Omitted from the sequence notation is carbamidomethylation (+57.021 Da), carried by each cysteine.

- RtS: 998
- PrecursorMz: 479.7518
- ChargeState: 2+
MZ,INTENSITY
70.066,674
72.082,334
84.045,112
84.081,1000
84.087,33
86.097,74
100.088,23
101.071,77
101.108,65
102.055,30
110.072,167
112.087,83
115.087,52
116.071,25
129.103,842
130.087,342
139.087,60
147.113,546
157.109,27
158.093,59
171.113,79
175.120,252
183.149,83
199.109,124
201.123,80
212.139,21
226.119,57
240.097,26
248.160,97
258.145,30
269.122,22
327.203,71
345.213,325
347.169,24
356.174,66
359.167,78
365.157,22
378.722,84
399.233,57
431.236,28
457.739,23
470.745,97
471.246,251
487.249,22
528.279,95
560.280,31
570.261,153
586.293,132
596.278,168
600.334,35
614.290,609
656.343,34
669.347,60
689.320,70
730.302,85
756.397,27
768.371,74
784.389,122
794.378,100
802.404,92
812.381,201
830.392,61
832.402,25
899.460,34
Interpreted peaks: 147.11 = y1; 248.16 = y2; 345.21 = y3; 600.33 = y6; 378.72 = y7^2+; 359.17 = b3; 614.29 = b6; 356.17 = b7^2+; 812.38 = b8; 129.10 = y1-18; 130.09 = y1-17; 327.20 = y3-18; 596.28 = b6-18; 347.17 = b7-18^2+; 794.38 = b8-18; 586.29 = a6; 470.75 = parent-18^2+; 171.11 = internal PT-28; 199.11 = internal PT; 70.07 = imm(P); 84.08 = imm(K-17); 101.11 = imm(K); 112.09 = imm(R-17)
Interpretation: SDRGPTPTK
How sure: fairly high, 95%
Mods: none | Molecular formula: C39H67N13O15 | Calculated monoisotopic mass: 957.4880 Da | Share of listed intensity explained: 66% | Bond coverage: 5 of 8 | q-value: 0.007 | Residues whose order the peaks leave open: S1-D2, G4-T6

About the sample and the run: The sample originates from Mus musculus. The sample: material: whole brain lysate immunoprecipitate; treatment: anti-Gαo IP, GTPγS; dose: 100 µM nucleotide; extract: gel plug in-gel tryptic digest. Digestion was done with trypsin. The data come from Q Exactive Plus.